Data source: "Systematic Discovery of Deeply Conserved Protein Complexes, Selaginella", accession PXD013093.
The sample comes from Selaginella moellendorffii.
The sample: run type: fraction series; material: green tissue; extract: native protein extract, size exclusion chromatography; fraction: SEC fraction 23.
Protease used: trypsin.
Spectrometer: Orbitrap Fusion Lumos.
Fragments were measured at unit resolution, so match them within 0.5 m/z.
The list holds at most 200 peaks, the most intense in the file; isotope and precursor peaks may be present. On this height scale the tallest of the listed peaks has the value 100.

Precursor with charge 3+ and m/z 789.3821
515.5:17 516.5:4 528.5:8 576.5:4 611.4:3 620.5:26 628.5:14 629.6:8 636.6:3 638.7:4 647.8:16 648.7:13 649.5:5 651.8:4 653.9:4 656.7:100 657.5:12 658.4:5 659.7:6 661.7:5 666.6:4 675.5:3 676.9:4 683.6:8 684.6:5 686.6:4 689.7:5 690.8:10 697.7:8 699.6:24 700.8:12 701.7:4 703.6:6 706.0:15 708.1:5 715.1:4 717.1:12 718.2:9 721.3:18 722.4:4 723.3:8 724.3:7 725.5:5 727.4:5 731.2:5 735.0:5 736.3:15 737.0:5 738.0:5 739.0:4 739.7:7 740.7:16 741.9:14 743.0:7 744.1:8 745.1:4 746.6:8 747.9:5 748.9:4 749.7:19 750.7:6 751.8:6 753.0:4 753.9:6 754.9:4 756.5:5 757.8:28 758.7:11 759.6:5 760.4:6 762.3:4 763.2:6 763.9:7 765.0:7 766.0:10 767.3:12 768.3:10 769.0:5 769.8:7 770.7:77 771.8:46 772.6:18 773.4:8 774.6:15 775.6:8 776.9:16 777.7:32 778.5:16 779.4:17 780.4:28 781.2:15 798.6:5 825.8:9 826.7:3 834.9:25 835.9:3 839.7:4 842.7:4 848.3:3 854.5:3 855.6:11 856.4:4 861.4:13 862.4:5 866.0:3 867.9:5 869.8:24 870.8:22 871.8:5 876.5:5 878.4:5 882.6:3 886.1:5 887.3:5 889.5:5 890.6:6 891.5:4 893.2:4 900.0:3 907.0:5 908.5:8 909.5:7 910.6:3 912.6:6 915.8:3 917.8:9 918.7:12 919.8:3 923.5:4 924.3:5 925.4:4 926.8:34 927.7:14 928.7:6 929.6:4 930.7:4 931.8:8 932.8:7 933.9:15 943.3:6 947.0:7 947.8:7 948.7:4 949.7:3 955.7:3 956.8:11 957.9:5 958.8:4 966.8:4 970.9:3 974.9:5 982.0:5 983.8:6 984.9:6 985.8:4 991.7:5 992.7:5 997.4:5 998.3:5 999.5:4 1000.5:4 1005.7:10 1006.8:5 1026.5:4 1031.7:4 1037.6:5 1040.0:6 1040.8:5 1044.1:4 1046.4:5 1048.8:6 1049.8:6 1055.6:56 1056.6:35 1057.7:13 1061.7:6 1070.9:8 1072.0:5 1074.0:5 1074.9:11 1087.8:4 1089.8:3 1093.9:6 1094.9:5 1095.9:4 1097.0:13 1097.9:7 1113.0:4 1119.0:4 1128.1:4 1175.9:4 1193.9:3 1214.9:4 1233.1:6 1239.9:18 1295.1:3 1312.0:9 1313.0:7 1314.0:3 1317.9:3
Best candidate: M[+15.9949]KEDYDGAEPSGNSVAAINLLR - 99%
PTMs: oxidation on M1
Error: +1.0 ppm
Explained intensity: 36%
Cleavages seen: 12 of 21
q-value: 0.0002
Protein match: Spermatogenesis-associated protein 20-like TRX domain-containing protein (SELMODRAFT_163314, D8TEP5)
Taxon: Selaginella moellendorffii
Order not fixed by the main ion series: M1-Y5, D6-G7, P10-S11, G12-N13, N19-L21
Peaks accounted for: 656.7 y13^2+, 770.7 y7, 1055.6 b9, 771.8 y7 isotope, 1056.6 b9 isotope, 926.8 b18^2+, 780.4 b6-H2O, 620.5 b11^2+, 699.6 y6, 869.8 y8, 749.7 b14^2+, 721.3 y14^2+, 515.5 y4, 740.7 b14-H2O^2+ or y21^3+, 706.0 b13^2+, 628.5 y5, 1097.0 b21^2+, 700.8 y6 isotope, 855.6 b7, 956.8 y9, 1312.0 y13, 917.8 b18-H2O^2+, 683.6 b5, 629.6 y5 isotope, 1313.0 y13 isotope, 957.9 y9 isotope, 516.5 y4 isotope